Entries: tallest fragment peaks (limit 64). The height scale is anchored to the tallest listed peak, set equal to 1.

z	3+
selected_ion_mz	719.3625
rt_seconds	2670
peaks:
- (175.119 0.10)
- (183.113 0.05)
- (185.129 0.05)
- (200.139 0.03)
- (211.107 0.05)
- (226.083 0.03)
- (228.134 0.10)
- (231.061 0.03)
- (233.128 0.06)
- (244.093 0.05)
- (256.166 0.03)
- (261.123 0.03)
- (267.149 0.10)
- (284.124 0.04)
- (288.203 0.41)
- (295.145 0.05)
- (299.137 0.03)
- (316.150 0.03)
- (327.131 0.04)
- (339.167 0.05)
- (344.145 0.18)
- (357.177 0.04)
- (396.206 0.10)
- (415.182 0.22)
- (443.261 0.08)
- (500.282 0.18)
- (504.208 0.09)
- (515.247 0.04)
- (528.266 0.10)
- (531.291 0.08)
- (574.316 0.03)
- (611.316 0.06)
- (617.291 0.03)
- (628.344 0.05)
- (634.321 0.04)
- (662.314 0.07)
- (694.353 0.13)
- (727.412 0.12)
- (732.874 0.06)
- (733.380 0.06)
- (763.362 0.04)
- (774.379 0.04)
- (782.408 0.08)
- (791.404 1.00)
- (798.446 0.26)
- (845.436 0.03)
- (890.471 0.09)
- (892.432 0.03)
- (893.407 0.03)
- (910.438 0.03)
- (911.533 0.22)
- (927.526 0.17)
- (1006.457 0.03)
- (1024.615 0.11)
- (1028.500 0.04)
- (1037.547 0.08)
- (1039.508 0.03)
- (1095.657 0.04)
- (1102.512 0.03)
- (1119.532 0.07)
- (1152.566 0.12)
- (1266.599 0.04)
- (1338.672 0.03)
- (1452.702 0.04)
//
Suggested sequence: INETFVDK[Carbamidomethyl]DFVPYQDIR (confidence 0.35) or INETFVD[Carbamidomethyl]KDFVPYQDIR (confidence 0.20) or INE[Carbamidomethyl]TFVDKDFVPYQDIR (confidence 0.05)
The fragments leave the site open.
Measured neutral mass: 2155.066 Da
Assigned peaks, taking the likeliest candidate: 175.119 is y1 +R | 288.203 is y2 +I | 531.291 is y4 +QD | 694.353 is y5 +Y | 791.404 is y6 +P | 396.206 is y6²⁺ | 890.471 is y7 +V | 1037.547 is y8 +F | 1152.566 is y9 +D | 1452.702 is y11 +DK[Carbamidomethyl] | 228.134 is b2 +IN | 357.177 is b3 +E | 1119.532 is b9 | 1266.599 is b10 +F | 774.379 is y6-NH3 | 211.107 is b2-NH3 | 339.167 is b3-H2O | 1102.512 is b9-NH3 | 200.139 is a2 | 226.083 is NE-H2O internal | 233.128 is PY-CO internal | 244.093 is NE internal | 261.123 is PY internal | 504.208 is PYQD internal | 515.247 is VDK[Carbamidomethyl]D internal | 617.291 is PYQDI internal

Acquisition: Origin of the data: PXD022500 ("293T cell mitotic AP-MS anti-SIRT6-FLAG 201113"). The sample under study is from Homo sapiens. The sample: strain: HEK293T; material: cells; treatment: paclitaxel (mitotic arrest); time: mitosis; medium: DMEM with 10% fetal bovine serum; extract: anti-FLAG immunoprecipitation, in-gel digest. Proteins were digested with trypsin. Note that the data were acquired on Q Exactive HF with HCD fragmentation.